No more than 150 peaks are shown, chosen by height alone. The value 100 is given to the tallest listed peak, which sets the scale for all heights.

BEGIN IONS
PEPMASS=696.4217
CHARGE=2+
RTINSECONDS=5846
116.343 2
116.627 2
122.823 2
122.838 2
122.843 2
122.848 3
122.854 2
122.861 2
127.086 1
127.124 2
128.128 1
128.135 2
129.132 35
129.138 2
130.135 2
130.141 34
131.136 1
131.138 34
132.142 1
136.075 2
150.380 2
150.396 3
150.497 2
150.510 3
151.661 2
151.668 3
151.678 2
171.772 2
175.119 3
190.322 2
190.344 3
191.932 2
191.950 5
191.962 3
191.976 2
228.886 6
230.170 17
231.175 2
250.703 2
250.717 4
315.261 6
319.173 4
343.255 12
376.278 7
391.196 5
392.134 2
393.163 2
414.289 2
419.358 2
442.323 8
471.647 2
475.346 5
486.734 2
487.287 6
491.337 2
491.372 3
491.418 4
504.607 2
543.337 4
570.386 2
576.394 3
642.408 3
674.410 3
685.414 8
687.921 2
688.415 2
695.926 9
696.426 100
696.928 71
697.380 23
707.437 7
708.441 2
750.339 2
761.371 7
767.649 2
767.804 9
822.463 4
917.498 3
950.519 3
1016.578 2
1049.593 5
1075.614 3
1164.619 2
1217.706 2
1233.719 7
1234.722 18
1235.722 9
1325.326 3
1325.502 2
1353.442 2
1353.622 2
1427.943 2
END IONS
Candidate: [+229.1629]-LVQDMTVK[+229.1629]
How sure: 0.99
Calculated monoisotopic mass: 1390.8260 Da | Intensity explained: 63% | Cleavages seen: 7 of 7 | Precursor neutral mass: 1390.829 Da
Peak annotations: 127.124 reporter ion, 128.128 reporter ion, 128.135 reporter ion, 129.132 reporter ion, 129.138 reporter ion, 130.135 reporter ion, 130.141 reporter ion, 131.136 reporter ion, 131.138 reporter ion, 132.142 reporter ion isotope, 230.170 whole tag, 231.175 whole tag isotope, 315.261 a1, 343.255 b1, 376.278 y1, 442.323 b2, 475.346 y2, 570.386 b3, 576.394 y3, 685.414 b4, 687.921 precursor-NH3(2+), 696.426 precursor(2+), 696.928 precursor(2+) isotope, 707.437 y4, 708.441 y4 isotope, 822.463 y5, 917.498 b6, 950.519 y6, 1016.578 b7, 1049.593 y7

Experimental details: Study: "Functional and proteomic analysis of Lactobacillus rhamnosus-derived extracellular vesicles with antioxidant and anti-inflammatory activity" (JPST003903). organism=Lacticaseibacillus rhamnosus. Recorded for this sample: strain: BS-Pro-8 (KCTC 15876BP); material: bacterial vesicles (extracellular vesicles and cell-derived vesicles, pooled); method: TMT 6-plex, nano-LC C18, Orbitrap Exploris 480; tmt channels: extracellular vesicles and cell-derived vesicles. Protein cleavage by trypsin. The fragments were produced by HCD.